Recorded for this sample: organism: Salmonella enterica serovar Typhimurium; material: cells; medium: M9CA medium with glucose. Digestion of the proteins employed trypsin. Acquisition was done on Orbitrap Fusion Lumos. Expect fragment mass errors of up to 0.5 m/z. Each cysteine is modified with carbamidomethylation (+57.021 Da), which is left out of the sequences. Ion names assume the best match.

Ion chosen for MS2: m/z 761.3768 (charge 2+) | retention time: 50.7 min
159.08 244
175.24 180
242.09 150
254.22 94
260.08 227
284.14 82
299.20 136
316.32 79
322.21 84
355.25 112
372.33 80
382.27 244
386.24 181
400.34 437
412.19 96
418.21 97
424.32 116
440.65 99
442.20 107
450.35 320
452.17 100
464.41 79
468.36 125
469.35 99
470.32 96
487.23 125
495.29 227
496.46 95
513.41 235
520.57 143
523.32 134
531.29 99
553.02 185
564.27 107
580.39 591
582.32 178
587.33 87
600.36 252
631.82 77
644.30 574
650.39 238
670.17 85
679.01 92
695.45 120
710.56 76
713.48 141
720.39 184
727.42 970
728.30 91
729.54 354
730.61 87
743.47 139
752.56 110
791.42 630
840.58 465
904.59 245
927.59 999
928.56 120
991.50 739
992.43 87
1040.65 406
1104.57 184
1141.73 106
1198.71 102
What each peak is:
mz,ion
159.08,b2
175.24,y1
242.09,b3-H2O
260.08,b3
299.20,b4-H2O
322.21,y2
400.34,b5-H2O
418.21,b5
450.35,y3
531.29,b6
553.02,y9++
587.33,y4
600.36,b7-H2O
631.82,y11++
644.30,y5
713.48,b8-H2O
752.56,precursor-H2O++
791.42,y6
904.59,y7
991.50,y8
992.43,y8 13C
1104.57,y9
Candidates, best first:
- TGTGTLSIFGHQM(+15.99)R 0.65
- TGTGTISIFGHQM(+15.99)R 0.30
Observed mass: 1520.739 Da